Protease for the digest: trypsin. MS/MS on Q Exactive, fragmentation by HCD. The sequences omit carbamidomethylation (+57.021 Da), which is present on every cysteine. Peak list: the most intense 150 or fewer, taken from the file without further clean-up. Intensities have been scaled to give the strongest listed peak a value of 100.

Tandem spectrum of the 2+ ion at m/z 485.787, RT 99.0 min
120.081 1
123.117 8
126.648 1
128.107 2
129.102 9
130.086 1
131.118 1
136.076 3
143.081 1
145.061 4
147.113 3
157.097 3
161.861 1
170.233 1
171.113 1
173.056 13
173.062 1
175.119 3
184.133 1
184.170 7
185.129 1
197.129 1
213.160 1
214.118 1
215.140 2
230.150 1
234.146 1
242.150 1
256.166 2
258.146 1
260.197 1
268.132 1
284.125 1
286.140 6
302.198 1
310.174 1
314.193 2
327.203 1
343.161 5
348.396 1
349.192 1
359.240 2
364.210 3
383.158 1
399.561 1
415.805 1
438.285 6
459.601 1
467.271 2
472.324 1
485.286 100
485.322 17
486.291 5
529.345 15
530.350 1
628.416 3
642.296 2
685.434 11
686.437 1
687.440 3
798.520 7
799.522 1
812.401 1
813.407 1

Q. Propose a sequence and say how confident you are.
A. (+43.01)-ELGVGIALR
Estimated probability: 90%

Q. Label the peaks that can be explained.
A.
ion	m/z
GV-CO internal	129.102
a1	145.061
GV internal	157.097
LG internal	171.113
b1	173.056
y1	175.119
IA internal	185.129
GVG internal	214.118
GIA internal	242.150
a2	258.146
b2-H2O	268.132
b2	286.140
LGVG internal	327.203
b3	343.161
y3	359.240
y4	472.324
y5	529.345
y5 isotope	530.350
y6	628.416
y7	685.434
y7 isotope	686.437
y8	798.520
y8 isotope	799.522

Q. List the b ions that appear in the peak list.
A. b1, b2 and b3.